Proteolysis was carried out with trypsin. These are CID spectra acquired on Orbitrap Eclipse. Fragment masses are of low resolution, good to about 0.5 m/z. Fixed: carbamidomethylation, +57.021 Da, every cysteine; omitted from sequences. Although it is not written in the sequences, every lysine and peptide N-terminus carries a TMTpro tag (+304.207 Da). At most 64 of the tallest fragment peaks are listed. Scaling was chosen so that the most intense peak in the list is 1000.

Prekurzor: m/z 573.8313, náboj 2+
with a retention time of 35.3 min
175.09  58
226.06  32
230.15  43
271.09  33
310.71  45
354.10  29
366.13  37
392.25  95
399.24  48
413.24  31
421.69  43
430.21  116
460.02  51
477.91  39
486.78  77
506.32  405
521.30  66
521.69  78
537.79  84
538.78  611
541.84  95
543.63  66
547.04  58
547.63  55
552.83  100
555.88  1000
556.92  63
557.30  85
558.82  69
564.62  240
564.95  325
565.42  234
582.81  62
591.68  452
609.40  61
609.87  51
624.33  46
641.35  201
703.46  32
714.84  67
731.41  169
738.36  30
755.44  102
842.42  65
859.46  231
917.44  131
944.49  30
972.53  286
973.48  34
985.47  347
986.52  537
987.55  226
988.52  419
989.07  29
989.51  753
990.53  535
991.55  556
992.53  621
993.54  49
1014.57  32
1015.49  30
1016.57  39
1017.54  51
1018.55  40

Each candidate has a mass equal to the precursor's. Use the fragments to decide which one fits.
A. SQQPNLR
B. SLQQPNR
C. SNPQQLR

Candidate C, SNPQQLR.

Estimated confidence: 0.99
Ion assignments: {"y1": 175.09, "y2-NH3": 271.09, "b1": 392.25, "y3-NH3": 399.24, "b2": 506.32, "precursor-H2O++": 564.95, "y5-NH3": 624.33, "y5": 641.35, "a4": 703.46, "b4": 731.41, "y6-NH3": 738.36, "y6": 755.44, "b5-NH3": 842.42, "b5": 859.46, "b6": 972.53, "b6 isotope": 973.48}